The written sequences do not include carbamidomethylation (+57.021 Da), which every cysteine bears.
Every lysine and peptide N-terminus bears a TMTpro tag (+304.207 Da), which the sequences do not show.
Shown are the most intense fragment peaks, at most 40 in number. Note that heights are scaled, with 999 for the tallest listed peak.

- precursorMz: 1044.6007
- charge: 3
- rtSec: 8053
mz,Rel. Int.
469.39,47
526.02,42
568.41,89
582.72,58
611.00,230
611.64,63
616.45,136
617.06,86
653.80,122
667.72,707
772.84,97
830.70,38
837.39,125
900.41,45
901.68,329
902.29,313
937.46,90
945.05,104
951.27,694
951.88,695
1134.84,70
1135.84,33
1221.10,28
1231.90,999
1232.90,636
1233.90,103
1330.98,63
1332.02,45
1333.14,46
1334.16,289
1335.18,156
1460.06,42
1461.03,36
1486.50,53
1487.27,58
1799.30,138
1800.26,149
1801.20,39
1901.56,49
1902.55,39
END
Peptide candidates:
- LKAELGIPLEEVPPEEINYLTR, strong, 90%
Calculated monoisotopic mass: 3130.7775 Da
Error: +0.9 ppm
Matched intensity: 73%
Bond coverage: 9 of 21
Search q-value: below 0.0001
Protein match: Isopentenyl-diphosphate Delta-isomerase 1 (IDI1, Q13907)
Organism: Homo sapiens
Precursor neutral mass: 3130.780 Da
Marked peaks: 526.02 = b4++ | 582.72 = b5++ | 611.00 = b6++ | 616.45 = y10++ | 667.72 = b7++ | 772.84 = b9++ | 837.39 = b10++ | 900.41 = y15++ | 901.68 = b11++ | 951.27 = b12++ | 1134.84 = y9 | 1135.84 = y9 13C | 1221.10 = b6 | 1231.90 = y10 | 1232.90 = y10 13C | 1330.98 = y11 | 1332.02 = y11 13C | 1334.16 = b7 | 1335.18 = b7 13C | 1460.06 = y12 | 1461.03 = y12 13C | 1799.30 = y15 | 1800.26 = y15 13C | 1901.56 = b12 | 1902.55 = b12 13C

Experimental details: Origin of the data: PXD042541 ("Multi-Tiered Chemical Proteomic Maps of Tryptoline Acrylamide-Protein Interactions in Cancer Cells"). The origin of the sample is Homo sapiens. Cleaved with trypsin. The technique used to fragment the peptides was CID. The fragment scans are low resolution (about ±0.5 m/z).